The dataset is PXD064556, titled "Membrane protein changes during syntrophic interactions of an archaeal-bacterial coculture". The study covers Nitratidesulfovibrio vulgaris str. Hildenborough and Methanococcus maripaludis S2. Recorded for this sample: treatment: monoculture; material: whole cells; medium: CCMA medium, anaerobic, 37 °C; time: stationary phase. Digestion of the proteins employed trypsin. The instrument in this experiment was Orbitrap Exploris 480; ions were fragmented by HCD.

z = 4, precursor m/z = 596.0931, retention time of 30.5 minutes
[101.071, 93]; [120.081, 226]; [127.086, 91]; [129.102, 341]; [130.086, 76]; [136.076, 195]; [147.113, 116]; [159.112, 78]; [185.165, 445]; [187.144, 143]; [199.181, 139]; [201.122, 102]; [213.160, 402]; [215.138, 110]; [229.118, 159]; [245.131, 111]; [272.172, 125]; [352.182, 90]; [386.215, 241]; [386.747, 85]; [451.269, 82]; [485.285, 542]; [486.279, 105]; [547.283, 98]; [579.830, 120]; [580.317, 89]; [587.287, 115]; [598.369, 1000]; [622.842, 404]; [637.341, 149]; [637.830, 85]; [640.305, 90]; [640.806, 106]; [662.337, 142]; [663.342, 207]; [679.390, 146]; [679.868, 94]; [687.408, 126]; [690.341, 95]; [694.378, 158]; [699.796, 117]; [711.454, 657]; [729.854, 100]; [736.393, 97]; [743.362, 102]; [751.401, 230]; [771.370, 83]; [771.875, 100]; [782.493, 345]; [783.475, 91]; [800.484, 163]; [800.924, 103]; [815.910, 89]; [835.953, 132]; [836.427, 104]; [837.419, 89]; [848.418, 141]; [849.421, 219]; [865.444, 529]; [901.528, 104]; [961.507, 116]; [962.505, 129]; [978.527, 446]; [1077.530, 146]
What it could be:
1. KKVETTITIDDLNQAILVNPR, 99%
Theoretical neutral mass: 2380.3326 Da | Precursor mass error: +4.5 ppm | Cleavages seen: 12 of 20 | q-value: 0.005 | Protein match: CBS domain-containing protein (MMP1359, Q6LXJ1) | Position in protein: 135-155 | Taxon: Methanococcus maripaludis | Neutral mass: 2380.343 Da | Order not fixed by the main ion series: V3-T6, I9-D11, N13-Q14, P20-R21
Annotation:
Q immonium: 101.071
b2^2: 129.102
y2: 272.172
y3: 386.215
b8^2: 451.269
y4: 485.285
y5: 598.369
b11^2: 622.842
b12^2: 679.390
b6: 687.408
y6: 711.454
y7: 782.493
b7: 800.484
b15^2: 835.953
b8: 901.528